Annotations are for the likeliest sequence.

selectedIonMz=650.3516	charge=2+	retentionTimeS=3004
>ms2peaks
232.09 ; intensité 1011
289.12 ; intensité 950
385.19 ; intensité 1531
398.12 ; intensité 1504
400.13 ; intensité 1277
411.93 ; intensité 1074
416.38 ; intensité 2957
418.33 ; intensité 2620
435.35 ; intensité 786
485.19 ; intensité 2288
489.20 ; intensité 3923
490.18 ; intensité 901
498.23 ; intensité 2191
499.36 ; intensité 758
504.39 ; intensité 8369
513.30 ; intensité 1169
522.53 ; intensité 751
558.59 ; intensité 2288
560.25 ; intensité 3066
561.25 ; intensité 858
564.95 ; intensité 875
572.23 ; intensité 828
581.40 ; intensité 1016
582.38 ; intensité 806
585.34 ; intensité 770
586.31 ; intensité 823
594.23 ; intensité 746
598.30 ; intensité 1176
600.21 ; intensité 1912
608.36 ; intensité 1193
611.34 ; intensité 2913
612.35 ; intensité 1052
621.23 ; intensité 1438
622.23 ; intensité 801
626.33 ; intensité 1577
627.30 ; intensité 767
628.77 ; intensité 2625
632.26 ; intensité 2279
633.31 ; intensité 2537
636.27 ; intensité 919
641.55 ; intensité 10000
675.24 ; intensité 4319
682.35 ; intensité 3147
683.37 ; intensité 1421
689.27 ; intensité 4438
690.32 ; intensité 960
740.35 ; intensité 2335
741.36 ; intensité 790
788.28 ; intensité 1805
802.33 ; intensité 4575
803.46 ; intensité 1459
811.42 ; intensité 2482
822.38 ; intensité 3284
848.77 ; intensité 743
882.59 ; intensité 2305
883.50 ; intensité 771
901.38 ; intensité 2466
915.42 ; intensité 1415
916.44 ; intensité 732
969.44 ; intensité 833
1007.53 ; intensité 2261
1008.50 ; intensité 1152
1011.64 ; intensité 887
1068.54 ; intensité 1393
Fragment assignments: y2 +NR 289.12, y4 +AE 489.20, y5 +A 560.25, y6 +E 689.27, y7 +L 802.33, y8 +I 915.42, b4 385.19, b5 +I 498.23, b6 +L 611.34, b7 +E 740.35, b8 +A 811.42, b9 +A 882.59, b10 +E 1011.64, y3-18 400.13, precursor-18^2 641.55, y4 isotope 490.18, b5 isotope 499.36, y5 isotope 561.25, b6 isotope 612.35, y6 isotope 690.32, b7 isotope 741.36, y7 isotope 803.46, b9 isotope 883.50, y8 isotope 916.44
Assignment: LAAEILEAAENR 99%
Elemental formula: C55H94N16O20
Monoisotopic mass: 1298.6830 Da
Mass error: +4.3 ppm
Stretches of unproven order: L1-E4, N11-R12

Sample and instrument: Sample origin: Acidithiobacillus caldus. Conditions of this sample: strain: DSM 8584; genome: GCF_000175575.2; setting: axenic continuous culture, 38 °C; medium: Mackintosh basal salt medium with 5 mM potassium tetrathionate, pH 2.0. Protein cleavage by trypsin. MS instrument: LTQ Orbitrap Elite | fragmentation: CID. MS2 resolution: low (0.5 m/z tolerance).